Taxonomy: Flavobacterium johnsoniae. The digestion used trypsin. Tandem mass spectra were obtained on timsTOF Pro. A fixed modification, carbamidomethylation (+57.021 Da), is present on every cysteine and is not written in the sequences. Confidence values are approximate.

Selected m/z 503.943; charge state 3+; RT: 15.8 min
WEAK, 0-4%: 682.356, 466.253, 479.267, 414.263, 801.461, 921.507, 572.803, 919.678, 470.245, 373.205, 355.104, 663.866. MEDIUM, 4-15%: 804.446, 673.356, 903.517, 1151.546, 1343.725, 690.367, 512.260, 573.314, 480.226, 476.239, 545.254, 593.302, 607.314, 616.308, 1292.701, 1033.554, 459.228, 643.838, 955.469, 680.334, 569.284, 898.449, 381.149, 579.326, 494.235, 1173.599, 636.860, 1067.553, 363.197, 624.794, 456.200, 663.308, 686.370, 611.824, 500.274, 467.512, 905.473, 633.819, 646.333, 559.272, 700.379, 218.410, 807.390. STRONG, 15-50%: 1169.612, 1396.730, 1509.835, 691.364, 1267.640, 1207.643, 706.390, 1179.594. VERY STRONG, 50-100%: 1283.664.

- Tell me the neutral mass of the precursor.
  Subtract 1.00728 from the m/z and multiply the result by 3: 1508.807 Da.

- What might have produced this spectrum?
  LINHEVLSKEEAK
Est. probability: 0.90
Lower-ranked matches: n/a

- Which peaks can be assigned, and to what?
  466.253 = y12^3+; 476.239 = y4; 494.235 = int INHE; 573.314 = b10-H2O^2+; 579.326 = a5; 607.314 = b5; 633.819 = y11-NH3^2+; 673.356 = y6-H2O; 682.356 = b12^2+; 690.367 = y12-NH3^2+; 691.364 = y6; 706.390 = b6; 801.461 = b7-H2O; 804.446 = y7; 903.517 = y8; 1169.612 = y10; 1283.664 = y11; 1292.701 = b11; 1396.730 = y12; 1509.835 = precursor